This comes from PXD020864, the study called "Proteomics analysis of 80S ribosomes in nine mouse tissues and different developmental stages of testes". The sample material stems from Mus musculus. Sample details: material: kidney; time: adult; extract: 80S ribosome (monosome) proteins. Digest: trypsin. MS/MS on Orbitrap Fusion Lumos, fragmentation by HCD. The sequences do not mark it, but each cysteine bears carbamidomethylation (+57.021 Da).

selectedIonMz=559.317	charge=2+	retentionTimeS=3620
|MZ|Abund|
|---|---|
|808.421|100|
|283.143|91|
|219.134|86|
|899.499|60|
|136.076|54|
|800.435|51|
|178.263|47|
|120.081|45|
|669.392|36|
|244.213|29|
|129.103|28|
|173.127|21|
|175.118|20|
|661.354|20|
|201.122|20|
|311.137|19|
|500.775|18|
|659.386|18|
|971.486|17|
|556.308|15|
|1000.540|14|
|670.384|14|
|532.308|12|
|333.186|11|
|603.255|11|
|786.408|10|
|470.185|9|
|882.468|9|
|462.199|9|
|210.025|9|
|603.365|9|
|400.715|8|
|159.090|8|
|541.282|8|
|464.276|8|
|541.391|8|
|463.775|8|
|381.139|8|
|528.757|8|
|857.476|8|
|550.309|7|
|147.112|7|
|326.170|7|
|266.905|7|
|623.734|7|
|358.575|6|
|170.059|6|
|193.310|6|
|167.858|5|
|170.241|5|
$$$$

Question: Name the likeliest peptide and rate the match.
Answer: KALDQIMVTV
How sure: 99%

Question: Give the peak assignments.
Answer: 219.134 is y2, 899.499 is b8, 800.435 is b7, 669.392 is b6, 201.122 is y2-H2O, 500.775 is b9++, 556.308 is b5, 1000.540 is b9, 882.468 is b8-NH3, 400.715 is b7++, 550.309 is prec-H2O++

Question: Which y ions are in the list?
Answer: y2.

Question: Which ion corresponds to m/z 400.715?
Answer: Ion: b7++. m/z: 400.715. Corresponds to the first 7 residues (KALDQIM), charge 2+.

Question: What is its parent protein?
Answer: Iodotyrosine deiodinase 1 (Iyd, Q9DCX8), residues 276 to 285.

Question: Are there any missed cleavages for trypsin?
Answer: The number of missed sites is 1: after K1.